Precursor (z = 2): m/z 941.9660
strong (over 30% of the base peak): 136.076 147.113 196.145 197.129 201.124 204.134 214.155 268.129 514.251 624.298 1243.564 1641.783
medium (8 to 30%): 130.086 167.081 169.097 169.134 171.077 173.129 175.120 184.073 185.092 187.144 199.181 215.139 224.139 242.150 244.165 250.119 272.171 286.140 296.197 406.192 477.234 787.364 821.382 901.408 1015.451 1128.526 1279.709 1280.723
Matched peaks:
y1-NH3: 130.086
imm Y: 136.076
y1: 147.113
int. PS-H2O: 167.081
int. PS: 185.092
int. TI-CO: 187.144
int. TI-H2O: 197.129
y2: 204.134
a2: 214.155
int. TI: 215.139
b2-H2O: 224.139
b2: 242.150
int. PST-H2O: 268.129
int. PST: 286.140
y4: 406.192
y5: 477.234
int. PSTID: 514.251
y6: 624.298
y7: 787.364
y15 2+: 821.382
y8: 901.408
y9: 1015.451
y10: 1128.526
y11: 1243.564
y15: 1641.783
Proposed peptide: QLPSTIDLNNYFASDGK, probability 99%
Modifications: none; Chemical formula: C83H127N21O29; Explained intensity: 70%; Order taken from the database: Q1-L2, P3-I6, S14-D15

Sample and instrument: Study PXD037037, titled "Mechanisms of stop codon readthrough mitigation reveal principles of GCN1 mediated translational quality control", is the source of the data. The study's record names Caenorhabditis elegans and Homo sapiens. The digestion used trypsin. These are HCD spectra acquired on Q Exactive HF.